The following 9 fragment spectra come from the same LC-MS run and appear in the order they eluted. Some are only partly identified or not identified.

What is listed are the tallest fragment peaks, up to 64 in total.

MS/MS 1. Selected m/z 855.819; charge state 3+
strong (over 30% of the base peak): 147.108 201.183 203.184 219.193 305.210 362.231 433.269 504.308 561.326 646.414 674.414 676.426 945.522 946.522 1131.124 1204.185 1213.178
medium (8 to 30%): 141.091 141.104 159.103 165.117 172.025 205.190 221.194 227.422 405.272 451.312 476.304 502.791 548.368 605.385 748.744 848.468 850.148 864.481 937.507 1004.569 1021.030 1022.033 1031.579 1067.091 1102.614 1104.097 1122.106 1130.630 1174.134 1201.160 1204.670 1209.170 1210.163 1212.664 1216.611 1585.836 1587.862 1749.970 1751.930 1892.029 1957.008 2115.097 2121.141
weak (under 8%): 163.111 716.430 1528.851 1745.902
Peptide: (itraq8)-GAAGLP(ox)GP(ox)K(itraq8)GDRGDAGPK(itraq8) 0.70
Matched peaks: 305.210: whole tag, 362.231: b1, 405.272: a2, 433.269: b2, 451.312: y1, 476.304: a3, 502.791: y7^2+, 504.308: b3, 548.368: y2, 561.326: b4, 605.385: y3, 646.414: a5, 674.414: b5, 676.426: y4, 848.468: y6, 850.148: prec-17^3+, 937.507: y13-18^2+, 945.522: b14^2+, 946.522: y13^2+, 1004.569: y7, 1031.579: y15^2+, 1067.091: y16^2+, 1102.614: y17^2+, 1892.029: y13, 2115.097: b17

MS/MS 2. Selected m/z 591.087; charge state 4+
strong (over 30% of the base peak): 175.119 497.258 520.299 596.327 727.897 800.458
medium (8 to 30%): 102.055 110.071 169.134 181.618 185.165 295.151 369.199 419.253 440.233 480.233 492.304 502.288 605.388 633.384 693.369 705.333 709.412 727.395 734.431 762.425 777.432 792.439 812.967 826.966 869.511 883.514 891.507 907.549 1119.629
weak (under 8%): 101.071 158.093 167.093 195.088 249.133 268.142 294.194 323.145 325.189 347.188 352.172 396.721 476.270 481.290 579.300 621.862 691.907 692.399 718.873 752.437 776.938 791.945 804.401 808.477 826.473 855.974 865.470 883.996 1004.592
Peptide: none found

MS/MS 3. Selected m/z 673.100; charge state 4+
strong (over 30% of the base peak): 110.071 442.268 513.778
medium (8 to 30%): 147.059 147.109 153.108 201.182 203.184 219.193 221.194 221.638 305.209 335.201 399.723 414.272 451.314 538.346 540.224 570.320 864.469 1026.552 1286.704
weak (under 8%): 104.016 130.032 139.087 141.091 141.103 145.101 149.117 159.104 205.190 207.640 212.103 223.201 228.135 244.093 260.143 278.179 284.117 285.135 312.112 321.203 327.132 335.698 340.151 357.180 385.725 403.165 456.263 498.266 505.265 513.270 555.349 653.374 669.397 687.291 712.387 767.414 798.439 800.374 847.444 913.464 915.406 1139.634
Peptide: (itraq8)-HLNEIDLFHC(pam)IDPNDSK(itraq8) 0.70
Matched peaks: 110.071: imm(H), 212.103: internal-PN, 221.638: b1^2+, 228.135: internal-LN, 244.093: internal-NE, 278.179: b2^2+, 284.117: internal-HC(pam)-28, 285.135: internal-FH, 305.209: whole tag, 312.112: internal-HC(pam), 335.201: b3^2+, 399.723: b4^2+, 403.165: internal-C(pam)ID, 414.272: a1, 442.268: b1, 451.314: y1, 456.263: b5^2+, 505.265: b6-17^2+, 513.778: b6^2+, 538.346: y2, 540.224: internal-HC(pam)ID, 555.349: b2, 570.320: b7^2+, 653.374: y3, 669.397: b3, 712.387: b9^2+, 767.414: y4, 798.439: b4, 847.444: y5-17, 864.469: y5, 913.464: b12^2+, 1026.552: b6, 1139.634: b7, 1286.704: b8

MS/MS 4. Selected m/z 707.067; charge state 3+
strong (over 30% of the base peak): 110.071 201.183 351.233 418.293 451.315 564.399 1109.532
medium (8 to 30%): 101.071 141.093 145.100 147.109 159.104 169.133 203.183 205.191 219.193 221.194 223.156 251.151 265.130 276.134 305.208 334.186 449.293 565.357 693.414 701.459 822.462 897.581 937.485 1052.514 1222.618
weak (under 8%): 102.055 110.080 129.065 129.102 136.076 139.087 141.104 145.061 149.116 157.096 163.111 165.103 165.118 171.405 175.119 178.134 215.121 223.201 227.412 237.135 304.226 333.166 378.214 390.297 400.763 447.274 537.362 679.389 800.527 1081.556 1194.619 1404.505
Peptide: (itraq8)-LFQEDN(deam)GIPVHLK(itraq8) 0.50 or (itraq8)-LFQEDN(deam)GLPVHLK(itraq8) 0.50
Matched peaks under the best match: 101.071: imm(Q), 102.055: imm(E), 110.071: imm(H), 237.135: internal-VH, 251.151: internal-HL, 276.134: internal-FQ, 334.186: internal-PVH, 351.233: y3^2+, 390.297: a1, 400.763: y4^2+, 418.293: b1, 449.293: y5^2+, 451.315: y1, 537.362: a2, 564.399: y2, 565.357: b2, 693.414: b3, 701.459: y3, 800.527: y4, 822.462: b4, 897.581: y5, 937.485: b5, 1052.514: b6, 1109.532: b7, 1194.619: a8, 1222.618: b8

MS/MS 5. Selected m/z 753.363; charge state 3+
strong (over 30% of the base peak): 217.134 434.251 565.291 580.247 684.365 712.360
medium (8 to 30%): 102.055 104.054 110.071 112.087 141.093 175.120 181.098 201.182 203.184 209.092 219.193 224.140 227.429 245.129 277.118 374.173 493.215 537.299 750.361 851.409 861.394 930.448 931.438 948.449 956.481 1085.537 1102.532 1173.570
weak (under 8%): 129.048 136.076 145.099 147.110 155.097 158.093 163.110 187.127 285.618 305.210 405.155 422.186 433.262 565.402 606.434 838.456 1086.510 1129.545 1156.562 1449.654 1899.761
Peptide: (itraq8)-EMFPFEAAT(-h2o)PTGISASC(cam)R 0.85
Elemental formula: C92[13C]7H152N25[15N]O30S2
Organism: Capra hircus
Matched peaks: 102.055: imm(E), 104.054: imm(M), 112.087: imm(R-17), 158.093: y1-17, 175.120: y1, 181.098: internal-T(-h2o)P, 217.134: internal-FP-28, 245.129: internal-FP, 277.118: internal-FE, 305.210: whole tag, 374.173: internal-PFE, 405.155: y3-17, 422.186: y3, 434.251: b1, 493.215: y4, 537.299: a2, 565.291: b2, 580.247: y5, 684.365: a3, 712.360: b3, 750.361: y7, 851.409: y8, 930.448: y9-18, 931.438: y9-17, 948.449: y9, 956.481: b5, 1085.537: b6, 1102.532: y11, 1129.545: prec^2+, 1156.562: b7, 1173.570: y12, 1449.654: y14

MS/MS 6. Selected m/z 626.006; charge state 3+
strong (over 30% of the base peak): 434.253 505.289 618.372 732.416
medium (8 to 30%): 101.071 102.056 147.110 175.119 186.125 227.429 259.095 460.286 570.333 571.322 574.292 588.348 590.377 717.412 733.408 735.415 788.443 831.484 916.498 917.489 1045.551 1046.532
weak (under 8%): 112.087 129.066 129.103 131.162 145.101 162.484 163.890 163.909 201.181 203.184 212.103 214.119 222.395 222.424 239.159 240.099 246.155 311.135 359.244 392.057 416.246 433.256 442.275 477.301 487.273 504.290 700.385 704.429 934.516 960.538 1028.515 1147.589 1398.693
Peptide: no peptide assigned

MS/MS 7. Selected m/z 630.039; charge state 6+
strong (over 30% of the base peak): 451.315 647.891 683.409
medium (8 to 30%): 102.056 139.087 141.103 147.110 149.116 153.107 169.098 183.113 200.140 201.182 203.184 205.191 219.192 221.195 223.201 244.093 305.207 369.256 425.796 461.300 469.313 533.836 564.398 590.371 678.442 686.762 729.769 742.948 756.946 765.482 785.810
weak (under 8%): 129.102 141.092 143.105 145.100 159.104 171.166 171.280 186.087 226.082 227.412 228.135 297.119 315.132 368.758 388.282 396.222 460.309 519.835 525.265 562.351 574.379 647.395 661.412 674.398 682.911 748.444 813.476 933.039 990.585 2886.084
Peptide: (itraq8)-K(itraq8)ISELDAFLK(itraq8)EPALNEANLSNLK(itraq8) with an M+1 precursor 0.75 or (itraq8)-K(itraq8)ISELDAFLK(itraq8)EPALN(deam)EANLSNLK(itraq8) 0.15 or (itraq8)-K(itraq8)ISELDAFLK(itraq8)EPALNEAN(deam)LSNLK(itraq8) 0.05
Organism: Capra hircus
Matched peaks under the best match: 102.056: imm(E), 186.087: internal-AN, 200.140: internal-LN-28, 226.082: internal-NE-18, 228.135: internal-LN, 244.093: internal-NE, 369.256: b1^2+, 396.222: internal-PALN, 425.796: b2^2+, 451.315: y1, 460.309: b3-18^2+, 469.313: b3^2+, 525.265: internal-PALNE, 533.836: b4^2+, 564.398: y2, 590.371: b5^2+, 647.891: b6^2+, 661.412: y3-17, 674.398: b7-18^2+, 678.442: y3, 683.409: b7^2+, 686.762: b10^3+, 729.769: b11^3+, 748.444: y4-17, 756.946: b8^2+, 765.482: y4, 785.810: b13^3+, 813.476: b9^2+

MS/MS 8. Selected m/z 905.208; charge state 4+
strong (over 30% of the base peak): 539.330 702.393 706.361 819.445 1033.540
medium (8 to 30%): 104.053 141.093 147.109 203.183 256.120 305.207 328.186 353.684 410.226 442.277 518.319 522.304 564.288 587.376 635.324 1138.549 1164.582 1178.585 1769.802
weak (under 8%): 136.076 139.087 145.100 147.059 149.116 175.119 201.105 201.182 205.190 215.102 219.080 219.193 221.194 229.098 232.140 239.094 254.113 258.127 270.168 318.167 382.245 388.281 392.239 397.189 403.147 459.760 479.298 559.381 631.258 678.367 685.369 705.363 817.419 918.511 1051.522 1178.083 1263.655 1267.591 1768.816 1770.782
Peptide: (itraq8)-SGDAAIVDMVPGK(itraq8)PMC(pam)VESFSDYPPLGR 0.70
Matched peaks: 104.053: imm(M), 136.076: imm(Y), 175.119: y1, 201.105: internal-PM-28, 215.102: internal-VD, 229.098: internal-PM, 232.140: y2, 270.168: y5^2+, 328.186: internal-IVD, 392.239: b1, 403.147: internal-PMC(pam), 442.277: y4, 522.304: y5-17, 539.330: y5, 564.288: b3, 587.376: internal-PGK(itraq8), 631.258: internal-PMC(pam)VE, 635.324: b4, 678.367: a5, 685.369: y6-17, 702.393: y6, 706.361: b5, 817.419: y7, 819.445: b6, 918.511: b7, 1033.540: b8, 1051.522: y9, 1138.549: y10, 1164.582: b9, 1178.083: y18^2+, 1178.585: y18^2+ isotope, 1263.655: b10, 1267.591: y11, 1768.816: y15

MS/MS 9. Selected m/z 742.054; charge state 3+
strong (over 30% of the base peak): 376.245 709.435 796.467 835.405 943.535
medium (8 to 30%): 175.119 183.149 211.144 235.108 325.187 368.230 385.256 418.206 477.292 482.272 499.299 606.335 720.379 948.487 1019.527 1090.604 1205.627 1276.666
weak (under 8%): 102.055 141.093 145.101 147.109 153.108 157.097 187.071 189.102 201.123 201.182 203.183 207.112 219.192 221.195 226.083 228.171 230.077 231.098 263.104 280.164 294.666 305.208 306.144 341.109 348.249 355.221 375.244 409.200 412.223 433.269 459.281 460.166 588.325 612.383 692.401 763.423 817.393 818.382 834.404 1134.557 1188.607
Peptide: (itraq8)-ATENDIAN(deam)FFSPLNPIR 0.99
Elemental formula: C93[13C]7H154N25[15N]O31
Matched peaks: 102.055: imm(E), 175.119: y1, 183.149: internal-PL-28, 187.071: internal-AN(deam), 207.112: internal-FS-28, 211.144: internal-PL, 230.077: internal-ND, 231.098: internal-TE, 235.108: internal-FS, 263.104: internal-N(deam)F, 325.187: internal-PLN, 348.249: a1, 355.221: y6^2+, 368.230: y3-17, 376.245: b1, 385.256: y3, 459.281: b2-18, 460.166: internal-TEND, 477.292: b2, 482.272: y4-17, 499.299: y4, 588.325: b3-18, 606.335: b3, 612.383: y5, 692.401: y6-17, 709.435: y6, 720.379: b4, 796.467: y7, 817.393: b5-18, 818.382: b5-17, 835.405: b5, 943.535: y8, 948.487: b6, 1019.527: b7, 1090.604: y9, 1134.557: b8, 1188.607: y10-17, 1205.627: y10, 1276.666: y11

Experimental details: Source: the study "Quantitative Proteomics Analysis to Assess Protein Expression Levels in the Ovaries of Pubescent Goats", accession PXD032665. organism=Capra hircus. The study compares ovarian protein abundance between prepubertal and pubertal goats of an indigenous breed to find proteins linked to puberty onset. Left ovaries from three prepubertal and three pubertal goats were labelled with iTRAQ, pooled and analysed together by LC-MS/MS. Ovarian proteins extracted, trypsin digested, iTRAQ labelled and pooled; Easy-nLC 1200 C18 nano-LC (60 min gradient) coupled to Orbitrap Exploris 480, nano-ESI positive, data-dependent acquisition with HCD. Conditions of this sample: strain: Anhui white goat; material: ovary; itraq mix: prepubertal and pubertal ovaries. enzyme=trypsin.